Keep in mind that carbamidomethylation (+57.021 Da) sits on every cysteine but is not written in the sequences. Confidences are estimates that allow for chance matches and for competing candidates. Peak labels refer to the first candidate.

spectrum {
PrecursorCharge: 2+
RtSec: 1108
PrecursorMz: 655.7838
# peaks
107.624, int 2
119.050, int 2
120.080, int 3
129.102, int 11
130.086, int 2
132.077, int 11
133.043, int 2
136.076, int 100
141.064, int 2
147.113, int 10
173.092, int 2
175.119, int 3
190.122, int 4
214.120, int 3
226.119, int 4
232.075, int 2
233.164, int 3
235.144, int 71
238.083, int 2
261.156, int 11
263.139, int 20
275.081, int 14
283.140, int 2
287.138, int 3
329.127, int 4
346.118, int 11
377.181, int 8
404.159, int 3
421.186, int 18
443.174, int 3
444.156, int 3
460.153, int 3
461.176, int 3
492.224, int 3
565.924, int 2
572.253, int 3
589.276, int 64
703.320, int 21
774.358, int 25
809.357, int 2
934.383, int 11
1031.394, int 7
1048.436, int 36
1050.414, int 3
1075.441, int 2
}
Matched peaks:
y1-H2O: 129.102
y1-NH3: 130.086
imm C(cam): 133.043
imm Y: 136.076
y1: 147.113
VN internal: 214.120
CA internal: 232.075
a2: 235.144
y2: 261.156
b2: 263.139
NC internal: 275.081
ANP internal: 283.140
PAC internal: 329.127
NCA internal: 346.118
b3: 377.181
y3-NH3: 404.159
y3: 421.186
CANP internal: 443.174
y4: 492.224
y5-NH3: 572.253
y5: 589.276
y6: 703.320
y7: 774.358
y8: 934.383
y9: 1048.436
b9: 1050.414
Candidate peptides:
#1 YVNCANPACNK | 99%
Backbone bonds with an ion: 9 of 10
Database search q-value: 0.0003
Protein match: tRNA uridine(34) hydroxylase (trhO, A0AAP7N4T3)

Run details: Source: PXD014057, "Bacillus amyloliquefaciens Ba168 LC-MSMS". Sample from Bacillus amyloliquefaciens. Enzyme used for proteolysis: trypsin. Instrument of acquisition: Q Exactive.